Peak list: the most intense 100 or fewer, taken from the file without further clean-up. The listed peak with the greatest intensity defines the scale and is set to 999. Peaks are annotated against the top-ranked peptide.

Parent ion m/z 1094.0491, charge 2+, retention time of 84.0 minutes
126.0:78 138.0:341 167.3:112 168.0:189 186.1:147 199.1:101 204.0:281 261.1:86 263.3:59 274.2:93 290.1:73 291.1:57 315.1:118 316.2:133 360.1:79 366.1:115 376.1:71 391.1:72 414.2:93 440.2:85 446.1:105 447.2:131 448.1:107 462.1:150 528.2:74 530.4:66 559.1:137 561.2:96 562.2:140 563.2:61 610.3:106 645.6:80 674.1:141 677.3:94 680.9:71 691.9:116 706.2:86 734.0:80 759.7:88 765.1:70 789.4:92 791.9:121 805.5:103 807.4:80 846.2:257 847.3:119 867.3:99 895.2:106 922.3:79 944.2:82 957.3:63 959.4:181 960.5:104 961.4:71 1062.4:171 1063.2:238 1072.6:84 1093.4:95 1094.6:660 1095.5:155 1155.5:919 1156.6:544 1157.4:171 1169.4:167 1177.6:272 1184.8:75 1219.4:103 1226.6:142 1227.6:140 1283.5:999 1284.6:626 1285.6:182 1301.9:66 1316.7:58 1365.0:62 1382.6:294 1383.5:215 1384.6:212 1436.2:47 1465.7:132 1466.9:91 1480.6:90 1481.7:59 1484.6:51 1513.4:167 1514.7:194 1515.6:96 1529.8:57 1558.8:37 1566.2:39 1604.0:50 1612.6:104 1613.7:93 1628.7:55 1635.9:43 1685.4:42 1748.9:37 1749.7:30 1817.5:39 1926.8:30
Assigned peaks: b_2 (261.1); y_4 (360.1); b_3 (376.1); y_6 (562.2); y_6 isotope (563.2); b_6 (674.1); y_15++ (691.9); y_8 (789.4); y_9 (846.2); y_9 isotope (847.3); b_9-NH3 (944.2); y_10 (959.4); y_10 isotope (960.5); y_12 (1155.5); y_12 isotope (1156.6); y_13 (1226.6); y_14 (1283.5); y_14 isotope (1284.6); y_15 (1382.6); y_15 isotope (1383.5); y_17 (1612.6); y_17 isotope (1613.7); y_20 (1926.8)
Ranking: {"IM(ox)DQAVMVGAPVIGLNDSGGAR": "90%", "IMDQAVM(ox)VGAPVIGLNDSGGAR": "10%"}
Modifications: oxidation on M2; Chemical formula: C91H155N27O31S2; Monoisotopic mass: 2186.0824 Da; Explained intensity: 39%; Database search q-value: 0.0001; Neutral mass: 2186.084 Da; Order not shown by the fragments: I1-M2, Q4-A5, P11-V12, L15-N16, D17-S18, G19-R22

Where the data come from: The origin of the sample is Xenopus laevis. Sample details: material: egg extract; extract: biotinylated H3.3 N-terminal tail peptide pull-down, streptavidin beads. The protease used was trypsin. Precursors were fragmented using HCD; instrument: Orbitrap Fusion. Fragment tolerance: 0.5 m/z.